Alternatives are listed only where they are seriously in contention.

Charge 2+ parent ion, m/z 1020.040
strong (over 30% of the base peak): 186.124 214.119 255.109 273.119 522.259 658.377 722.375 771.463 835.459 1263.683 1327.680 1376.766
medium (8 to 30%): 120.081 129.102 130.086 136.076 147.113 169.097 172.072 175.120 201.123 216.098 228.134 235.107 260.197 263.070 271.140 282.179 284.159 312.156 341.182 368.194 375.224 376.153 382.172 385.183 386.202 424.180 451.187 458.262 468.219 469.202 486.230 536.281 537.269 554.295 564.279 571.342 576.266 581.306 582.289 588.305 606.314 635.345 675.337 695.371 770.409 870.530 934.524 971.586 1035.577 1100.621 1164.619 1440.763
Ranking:
* NVGNTILYETVLSIM[Oxidation]DIK: 0.99
Modifications: oxidation on M15
Chemical formula: C90H151N21O30S
Calculated mass: 2038.0656 Da
Share of listed intensity explained: 78%
Backbone bonds with an ion: 16 of 17
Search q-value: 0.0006
Precursor neutral mass: 2038.065 Da
Marked peaks: 129.102 [y1-H2O], 130.086 [y1-NH3], 136.076 [imm(Y)], 147.113 [y1], 172.072 [internal GN], 186.124 [a2], 201.123 [internal TV], 214.119 [b2], 216.098 [internal NT], 255.109 [internal GNT-H2O], 260.197 [y2], 263.070 [internal M[Oxidation]D], 271.140 [b3], 273.119 [internal GNT], 375.224 [y3], 376.153 [internal IM[Oxidation]D], 385.183 [b4], 386.202 [internal GNTI], 458.262 [y4-CH4SO], 468.219 [b5-H2O], 469.202 [b5-NH3], 486.230 [b5], 522.259 [y4], 571.342 [y5-CH4SO], 581.306 [b6-H2O], 582.289 [b6-NH3], 635.345 [y5], 658.377 [y6-CH4SO], 695.371 [b7-NH3], 722.375 [y6], 771.463 [y7-CH4SO], 835.459 [y7], 870.530 [y8-CH4SO], 934.524 [y8], 1035.577 [y9], 1100.621 [y10-CH4SO], 1164.619 [y10], 1263.683 [y11-CH4SO], 1327.680 [y11], 1376.766 [y12-CH4SO], 1440.763 [y12]

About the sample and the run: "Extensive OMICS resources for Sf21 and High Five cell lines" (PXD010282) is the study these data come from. The study's record names Spodoptera frugiperda and Trichoplusia ni. Recorded for this sample: strain: Sf21; material: cells; extract: tryptic peptides, high pH reversed-phase prefractionated; method: MaxQuant Andromeda peak list, HCD FTMS. The protease used was trypsin. Processing: isotope clusters collapsed and converted to charge 1; other peaks left as measured.